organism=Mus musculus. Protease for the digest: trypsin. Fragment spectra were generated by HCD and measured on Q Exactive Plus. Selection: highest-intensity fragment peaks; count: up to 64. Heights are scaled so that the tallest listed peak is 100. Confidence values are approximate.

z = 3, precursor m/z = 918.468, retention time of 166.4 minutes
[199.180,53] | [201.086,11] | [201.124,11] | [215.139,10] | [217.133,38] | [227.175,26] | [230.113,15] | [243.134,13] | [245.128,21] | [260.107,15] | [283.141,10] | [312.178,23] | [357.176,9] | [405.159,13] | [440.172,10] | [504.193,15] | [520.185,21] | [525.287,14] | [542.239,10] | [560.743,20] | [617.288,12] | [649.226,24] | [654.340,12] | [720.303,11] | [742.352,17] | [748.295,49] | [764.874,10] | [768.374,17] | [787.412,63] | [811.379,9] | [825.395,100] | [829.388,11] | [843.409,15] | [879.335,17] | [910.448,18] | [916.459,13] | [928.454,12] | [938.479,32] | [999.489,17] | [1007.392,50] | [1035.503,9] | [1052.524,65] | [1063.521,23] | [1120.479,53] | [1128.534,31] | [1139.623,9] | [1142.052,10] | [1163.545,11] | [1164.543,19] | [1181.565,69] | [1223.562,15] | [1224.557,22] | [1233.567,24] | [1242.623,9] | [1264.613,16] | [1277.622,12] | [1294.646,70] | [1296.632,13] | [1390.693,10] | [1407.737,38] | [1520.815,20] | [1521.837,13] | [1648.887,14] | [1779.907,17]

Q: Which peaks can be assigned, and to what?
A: a2 199.180, int LE-CO 215.139, int PF-CO 217.133, b2 227.175, int LE 243.134, int PF 245.128, int MQ 260.107, y2 312.178, int LEN 357.176, int PFC(cam) 405.159, int PFC(cam)D 520.185, y4 525.287, int PFC(cam)DE 649.226, y5 654.340, int PFC(cam)DEV 748.295, y6 768.374, y7 825.395, y8 938.479, y9-NH3 1035.503, y9 1052.524, y19++ 1142.052, y10-H2O 1163.545, y10-NH3 1164.543, y10 1181.565, b10 1233.567, y11-NH3 1277.622, y11 1294.646, y12-NH3 1390.693, y12 1407.737, y13 1520.815, y14 1648.887, y15 1779.907

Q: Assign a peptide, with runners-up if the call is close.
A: ILPFC(cam)DEVMQLLLENLGNENVHR
Certainty: confident
Runners-up: none close

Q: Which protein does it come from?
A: Importin subunit beta-1 (Kpnb1, P70168), residues 685 to 707.

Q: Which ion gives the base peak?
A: For m/z 825.395, the assignment is y7: the last 7 residues (GNENVHR), charge 1+.